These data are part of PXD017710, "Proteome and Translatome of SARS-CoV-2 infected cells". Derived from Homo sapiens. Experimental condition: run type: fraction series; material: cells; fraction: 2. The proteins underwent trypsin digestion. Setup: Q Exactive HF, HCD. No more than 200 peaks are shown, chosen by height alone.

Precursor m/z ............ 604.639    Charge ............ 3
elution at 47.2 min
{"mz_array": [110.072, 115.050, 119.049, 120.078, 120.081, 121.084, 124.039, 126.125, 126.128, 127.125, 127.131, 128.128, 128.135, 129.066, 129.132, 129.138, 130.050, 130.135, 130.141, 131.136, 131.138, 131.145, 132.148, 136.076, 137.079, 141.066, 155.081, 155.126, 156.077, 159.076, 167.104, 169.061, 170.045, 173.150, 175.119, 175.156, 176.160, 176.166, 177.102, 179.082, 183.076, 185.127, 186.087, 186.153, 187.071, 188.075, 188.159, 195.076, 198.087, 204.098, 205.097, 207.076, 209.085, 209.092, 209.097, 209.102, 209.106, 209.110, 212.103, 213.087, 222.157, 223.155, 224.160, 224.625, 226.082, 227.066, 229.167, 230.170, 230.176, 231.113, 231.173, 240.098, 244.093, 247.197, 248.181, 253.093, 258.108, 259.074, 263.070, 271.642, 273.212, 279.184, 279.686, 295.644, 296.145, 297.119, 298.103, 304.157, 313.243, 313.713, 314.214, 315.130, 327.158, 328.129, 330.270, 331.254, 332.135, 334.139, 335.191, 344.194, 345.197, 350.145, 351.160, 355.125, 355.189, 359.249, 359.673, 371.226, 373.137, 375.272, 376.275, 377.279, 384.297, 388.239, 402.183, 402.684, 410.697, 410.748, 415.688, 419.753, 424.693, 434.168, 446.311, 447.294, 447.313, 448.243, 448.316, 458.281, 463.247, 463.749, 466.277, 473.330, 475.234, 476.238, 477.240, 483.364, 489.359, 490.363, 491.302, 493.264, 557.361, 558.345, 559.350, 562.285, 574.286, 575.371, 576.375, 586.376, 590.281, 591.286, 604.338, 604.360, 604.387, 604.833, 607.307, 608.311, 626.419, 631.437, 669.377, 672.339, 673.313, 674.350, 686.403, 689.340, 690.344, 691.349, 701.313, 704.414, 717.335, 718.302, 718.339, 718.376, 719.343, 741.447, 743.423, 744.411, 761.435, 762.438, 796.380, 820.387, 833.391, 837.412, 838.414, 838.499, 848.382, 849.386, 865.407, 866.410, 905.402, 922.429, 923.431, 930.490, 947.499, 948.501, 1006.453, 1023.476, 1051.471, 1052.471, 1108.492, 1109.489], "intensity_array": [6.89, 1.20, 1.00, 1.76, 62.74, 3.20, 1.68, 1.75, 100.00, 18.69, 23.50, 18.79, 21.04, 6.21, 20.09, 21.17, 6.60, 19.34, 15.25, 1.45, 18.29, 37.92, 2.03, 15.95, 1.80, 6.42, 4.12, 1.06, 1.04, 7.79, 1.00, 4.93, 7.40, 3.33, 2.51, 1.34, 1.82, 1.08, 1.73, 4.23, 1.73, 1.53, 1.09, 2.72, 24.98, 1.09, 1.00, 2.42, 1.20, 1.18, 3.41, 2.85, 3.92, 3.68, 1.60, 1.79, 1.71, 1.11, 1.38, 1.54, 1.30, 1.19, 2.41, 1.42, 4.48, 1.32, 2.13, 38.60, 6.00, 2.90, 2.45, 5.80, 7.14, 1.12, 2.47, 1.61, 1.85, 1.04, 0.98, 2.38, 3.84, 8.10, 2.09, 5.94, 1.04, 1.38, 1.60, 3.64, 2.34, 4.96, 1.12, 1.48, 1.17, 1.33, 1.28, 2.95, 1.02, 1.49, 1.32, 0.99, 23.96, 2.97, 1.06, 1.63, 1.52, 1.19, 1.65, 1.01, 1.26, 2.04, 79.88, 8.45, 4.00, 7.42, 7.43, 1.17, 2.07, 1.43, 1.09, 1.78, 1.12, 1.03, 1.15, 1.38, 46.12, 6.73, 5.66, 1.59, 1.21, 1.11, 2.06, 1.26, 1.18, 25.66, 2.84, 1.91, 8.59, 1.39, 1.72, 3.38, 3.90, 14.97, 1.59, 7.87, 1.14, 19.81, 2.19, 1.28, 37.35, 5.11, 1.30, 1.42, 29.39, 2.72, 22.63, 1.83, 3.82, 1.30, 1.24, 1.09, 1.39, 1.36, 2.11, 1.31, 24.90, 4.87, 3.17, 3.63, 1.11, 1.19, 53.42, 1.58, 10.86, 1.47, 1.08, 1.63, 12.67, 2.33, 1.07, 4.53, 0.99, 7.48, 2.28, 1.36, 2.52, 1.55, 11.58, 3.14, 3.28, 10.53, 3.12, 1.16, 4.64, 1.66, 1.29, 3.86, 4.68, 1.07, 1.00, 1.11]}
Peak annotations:
* 376.275 = y1
* 447.313 = y2
* 224.160 = y2(2+)
* 575.371 = y3
* 704.414 = y4
* 761.435 = y5
* 947.499 = y7
* 345.197 = b1
* 476.238 = b2
* 590.281 = b3
* 718.339 = b4
* 865.407 = b5
* 922.429 = b6
* 1051.471 = b7
* 1108.492 = b8
* 359.249 = y1-NH3
* 557.361 = y3-H2O
* 558.345 = y3-NH3
* 686.403 = y4-H2O
* 344.194 = y4-NH3(2+)
* 743.423 = y5-H2O
* 744.411 = y5-NH3
* 701.313 = b4-NH3
* 848.382 = b5-NH3
* 905.402 = b6-NH3
* 448.243 = a2
* 562.285 = a3
* 690.344 = a4
* 837.412 = a5
* 1023.476 = a7
* 159.076 = int. GE-CO
* 169.061 = int. GE-H2O
* 177.102 = int. FG-CO
* 187.071 = int. GE
* 205.097 = int. FG
* 226.082 = int. GEG-H2O
* 240.098 = int. EQ-H2O
* 244.093 = int. GEG
* 258.108 = int. EQ
* 297.119 = int. GEQ-H2O
* 315.130 = int. GEQ
* 334.139 = int. FGE
* 373.137 = int. GEGE
* 120.081 = imm. F
* 230.170 = tag ion
* 126.125 = tag reporter
* 126.128 = tag reporter
* 127.125 = tag reporter
* 127.131 = tag reporter
* 128.128 = tag reporter
* 128.135 = tag reporter
* 129.132 = tag reporter
* 129.138 = tag reporter
* 130.135 = tag reporter
* 130.141 = tag reporter
* 131.136 = tag reporter
* 131.138 = tag reporter
* 131.145 = tag reporter
* 121.084 = imm. F 13C
* 132.148 = tag reporter 13C
* 188.075 = int. GE 13C
* 231.173 = tag ion 13C
* 377.279 = y1 13C
* 448.316 = y2 13C
* 477.240 = b2 13C
* 559.350 = y3-NH3 13C
* 576.375 = y3 13C
* 591.286 = b3 13C
* 691.349 = a4 13C
* 719.343 = b4 13C
* 762.438 = y5 13C
* 838.414 = a5 13C
* 849.386 = b5-NH3 13C
* 866.410 = b5 13C
* 923.431 = b6 13C
* 948.501 = y7 13C
* 1052.471 = b7 13C
* 1109.489 = b8 13C
Putative peptide: (tmt)-DMNQFGEGEQAK(tmt)
Match confidence: secure
Other candidates: none close
PTMs: a TMT 6/10/11-plex tag on the N-terminus and a TMT 6/10/11-plex tag on K12 | Chemical formula: C71[13C]8H124N18[15N]2O26S | Monoisotopic mass: 1810.8925 Da | Explained intensity: 74% | Cleavages seen: 11 of 11 | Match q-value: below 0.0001 | From protein: Vigilin (HDLBP, Q00341) | Position in protein: 91-102 | Organism: Homo sapiens